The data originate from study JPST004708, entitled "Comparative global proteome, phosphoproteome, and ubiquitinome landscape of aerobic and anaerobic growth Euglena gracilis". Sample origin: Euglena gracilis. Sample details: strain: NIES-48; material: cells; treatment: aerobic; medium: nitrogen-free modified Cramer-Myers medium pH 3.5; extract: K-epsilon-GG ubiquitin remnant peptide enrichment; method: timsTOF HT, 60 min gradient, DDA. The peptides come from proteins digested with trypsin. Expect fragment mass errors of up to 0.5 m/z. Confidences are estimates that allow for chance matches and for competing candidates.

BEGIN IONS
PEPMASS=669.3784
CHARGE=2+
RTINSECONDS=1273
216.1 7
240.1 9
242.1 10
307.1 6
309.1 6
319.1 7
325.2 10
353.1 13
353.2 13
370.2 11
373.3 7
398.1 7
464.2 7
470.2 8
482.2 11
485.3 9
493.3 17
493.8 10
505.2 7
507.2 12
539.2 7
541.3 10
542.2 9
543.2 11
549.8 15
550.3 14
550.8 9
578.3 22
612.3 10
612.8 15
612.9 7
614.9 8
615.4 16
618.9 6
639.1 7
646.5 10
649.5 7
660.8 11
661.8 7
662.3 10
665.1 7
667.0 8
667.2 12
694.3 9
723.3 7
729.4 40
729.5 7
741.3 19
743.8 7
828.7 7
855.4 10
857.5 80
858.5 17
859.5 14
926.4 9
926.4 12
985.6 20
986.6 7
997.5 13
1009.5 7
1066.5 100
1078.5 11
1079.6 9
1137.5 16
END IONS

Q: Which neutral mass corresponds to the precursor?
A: Take the m/z, subtract 1.00728, multiply what remains by 2, and you get 1336.742 Da.

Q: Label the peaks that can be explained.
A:
ion	m/z
y3	373.3
y4	615.4
y5	729.4
y6	857.5
y7	985.6
y7²⁺	493.3
y8²⁺	549.8
b2	240.1
b3	353.2
b6	723.3
b8	1078.5
y2-H2O	242.1
b4-NH3	464.2
a3	325.2
y6+i	858.5
y7+i	986.6
b8+i	1079.6

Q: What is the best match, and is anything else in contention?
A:
1. [-17.0265]-QQLQQNK[+114.0429]ILK	0.95

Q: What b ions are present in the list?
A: b2, b3, b6 and b8.

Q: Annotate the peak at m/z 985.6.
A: mz=985.6; ion=y7; description=the last 7 residues (QQNKILK), charge 1+

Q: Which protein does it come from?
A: Heat shock protein 90 (Q6WGI6), residues 349 to 358; it is shared, with other genes numbering 1.

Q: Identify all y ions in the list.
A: y3, y4, y5, y6, y7 and y8.